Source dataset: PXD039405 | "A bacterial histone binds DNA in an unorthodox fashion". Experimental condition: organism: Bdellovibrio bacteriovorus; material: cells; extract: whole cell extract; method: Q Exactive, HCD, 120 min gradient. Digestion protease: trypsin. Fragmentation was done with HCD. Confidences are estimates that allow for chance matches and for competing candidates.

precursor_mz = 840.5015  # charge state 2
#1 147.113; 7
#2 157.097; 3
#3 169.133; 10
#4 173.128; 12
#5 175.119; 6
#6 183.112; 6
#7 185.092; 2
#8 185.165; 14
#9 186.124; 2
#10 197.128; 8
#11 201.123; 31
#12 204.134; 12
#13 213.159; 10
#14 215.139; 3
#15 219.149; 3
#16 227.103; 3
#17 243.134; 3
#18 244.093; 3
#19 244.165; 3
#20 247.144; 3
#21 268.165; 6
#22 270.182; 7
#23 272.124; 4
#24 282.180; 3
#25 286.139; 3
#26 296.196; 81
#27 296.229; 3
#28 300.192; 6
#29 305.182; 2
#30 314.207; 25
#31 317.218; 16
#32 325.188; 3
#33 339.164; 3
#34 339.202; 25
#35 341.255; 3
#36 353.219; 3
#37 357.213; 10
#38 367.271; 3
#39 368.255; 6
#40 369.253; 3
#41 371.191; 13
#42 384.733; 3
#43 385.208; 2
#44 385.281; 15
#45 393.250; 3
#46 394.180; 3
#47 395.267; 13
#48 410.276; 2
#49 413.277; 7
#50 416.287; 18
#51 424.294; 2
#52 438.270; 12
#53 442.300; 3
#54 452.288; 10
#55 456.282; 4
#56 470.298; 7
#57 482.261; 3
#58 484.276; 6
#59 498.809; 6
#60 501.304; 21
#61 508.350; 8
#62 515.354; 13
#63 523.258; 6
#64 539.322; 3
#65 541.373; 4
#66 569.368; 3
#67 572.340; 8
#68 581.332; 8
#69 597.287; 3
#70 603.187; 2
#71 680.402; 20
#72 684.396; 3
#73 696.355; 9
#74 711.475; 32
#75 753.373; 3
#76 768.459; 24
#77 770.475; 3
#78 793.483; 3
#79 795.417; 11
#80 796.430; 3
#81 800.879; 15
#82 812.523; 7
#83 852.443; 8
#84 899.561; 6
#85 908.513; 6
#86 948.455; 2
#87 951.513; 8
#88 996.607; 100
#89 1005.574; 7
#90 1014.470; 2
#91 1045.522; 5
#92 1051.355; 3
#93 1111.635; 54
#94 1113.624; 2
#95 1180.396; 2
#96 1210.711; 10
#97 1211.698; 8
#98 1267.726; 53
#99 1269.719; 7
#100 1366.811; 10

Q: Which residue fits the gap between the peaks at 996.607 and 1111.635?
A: Subtraction gives 115.028, which matches the residue mass of aspartate (D) (115.027).

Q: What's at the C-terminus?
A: The residue is lysine (K).

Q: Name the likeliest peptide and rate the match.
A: LSLVGVDPSTPVVVLGK
Assignment confidence: 99%

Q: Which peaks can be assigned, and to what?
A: y10 (996.607) | b3-H2O (296.196) | y11 (1111.635) | y13 (1267.726) | y7 (711.475) | b2 (201.123) | b3 (314.207) | y4 (416.287) | y3 (317.218) | a4 (385.281) | int LV-CO (185.165) | int VGVD (371.191) | b4-H2O (395.267) | y5 (515.354) | y2 (204.134) | a2 (173.128) | int PV-CO (169.133) | int LV (213.159) | int SLVG (357.213) | b5-H2O (452.288) | y12 (1210.711) | int PSTPVV (581.332) | int PVVVL (508.350) | b10-H2O (951.513) | int PV (197.128) | b5 (470.298) | y1 (147.113) | int LVG (270.182) | y8 (812.523) | b4 (413.277) | y9 (899.561) | b2-H2O (183.112) | y10²⁺ (498.809) | y3-NH3 (300.192) | int GVD (272.124) | a6 (541.373) | b6 (569.368) | b7 (684.396) | int PSTPV (482.261) | int VG (157.097) | a5 (442.300) | int PST (286.139) | int PS (185.092) | y2-H2O (186.124) | int STPV (385.208)

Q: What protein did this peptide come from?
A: Thiosulfate sulfurtransferase (sseA, Q6MKQ0, Bdellovibrio bacteriovorus), residues 92 to 108.

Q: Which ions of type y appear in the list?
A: y1, y2, y3, y4, y5, y7, y8, y9, y10, y11, y12 and y13.

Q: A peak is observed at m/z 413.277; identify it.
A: m/z 413.277, ion b4, the first 4 residues (LSLV), charge 1+.

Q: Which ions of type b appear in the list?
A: b2, b3, b4, b5, b6 and b7.